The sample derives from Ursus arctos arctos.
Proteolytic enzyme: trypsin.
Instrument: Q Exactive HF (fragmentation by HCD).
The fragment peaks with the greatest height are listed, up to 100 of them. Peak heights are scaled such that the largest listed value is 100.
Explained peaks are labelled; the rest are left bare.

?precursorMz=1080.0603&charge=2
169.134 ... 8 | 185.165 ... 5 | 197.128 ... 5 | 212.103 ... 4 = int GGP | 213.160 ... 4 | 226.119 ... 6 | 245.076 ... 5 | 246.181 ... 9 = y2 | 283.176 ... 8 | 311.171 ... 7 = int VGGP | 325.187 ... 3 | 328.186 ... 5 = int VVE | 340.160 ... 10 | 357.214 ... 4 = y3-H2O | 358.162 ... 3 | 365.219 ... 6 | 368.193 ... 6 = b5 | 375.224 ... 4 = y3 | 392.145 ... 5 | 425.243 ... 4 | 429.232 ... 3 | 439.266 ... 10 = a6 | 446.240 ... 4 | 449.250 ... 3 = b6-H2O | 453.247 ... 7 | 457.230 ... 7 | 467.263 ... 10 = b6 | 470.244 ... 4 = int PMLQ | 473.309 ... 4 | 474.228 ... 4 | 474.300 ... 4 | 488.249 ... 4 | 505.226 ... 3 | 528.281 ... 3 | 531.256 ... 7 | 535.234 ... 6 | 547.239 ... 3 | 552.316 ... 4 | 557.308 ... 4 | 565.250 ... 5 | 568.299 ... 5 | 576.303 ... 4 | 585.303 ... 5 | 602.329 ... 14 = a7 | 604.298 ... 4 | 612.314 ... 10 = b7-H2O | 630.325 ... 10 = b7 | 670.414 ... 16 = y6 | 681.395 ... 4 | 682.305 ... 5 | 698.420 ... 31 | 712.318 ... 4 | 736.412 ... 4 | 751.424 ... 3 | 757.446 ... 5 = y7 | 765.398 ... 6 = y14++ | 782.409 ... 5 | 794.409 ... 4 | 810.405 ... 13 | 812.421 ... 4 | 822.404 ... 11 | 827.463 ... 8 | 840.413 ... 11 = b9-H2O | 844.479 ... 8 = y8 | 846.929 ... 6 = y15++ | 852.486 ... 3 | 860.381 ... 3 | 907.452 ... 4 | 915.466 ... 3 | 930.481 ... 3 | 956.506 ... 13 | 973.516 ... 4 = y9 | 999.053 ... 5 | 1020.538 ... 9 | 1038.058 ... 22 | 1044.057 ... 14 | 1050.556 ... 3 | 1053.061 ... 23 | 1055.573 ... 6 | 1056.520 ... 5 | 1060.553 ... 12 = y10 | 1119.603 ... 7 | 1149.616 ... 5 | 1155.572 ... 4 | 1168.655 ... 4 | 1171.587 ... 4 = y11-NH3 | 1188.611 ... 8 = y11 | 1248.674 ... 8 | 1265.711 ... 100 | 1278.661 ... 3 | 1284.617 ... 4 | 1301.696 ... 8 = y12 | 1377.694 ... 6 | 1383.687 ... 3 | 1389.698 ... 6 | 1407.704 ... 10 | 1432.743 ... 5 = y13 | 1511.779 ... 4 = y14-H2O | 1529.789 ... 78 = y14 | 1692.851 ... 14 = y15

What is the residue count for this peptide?
It contains 21 residues.

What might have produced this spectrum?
{"GVGGPVYPMLQSESSPVVEVK": "99%"}

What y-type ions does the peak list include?
y2, y3, y6, y7, y8, y9, y10, y11, y12, y13, y14 and y15.

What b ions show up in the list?
b5, b6 and b7.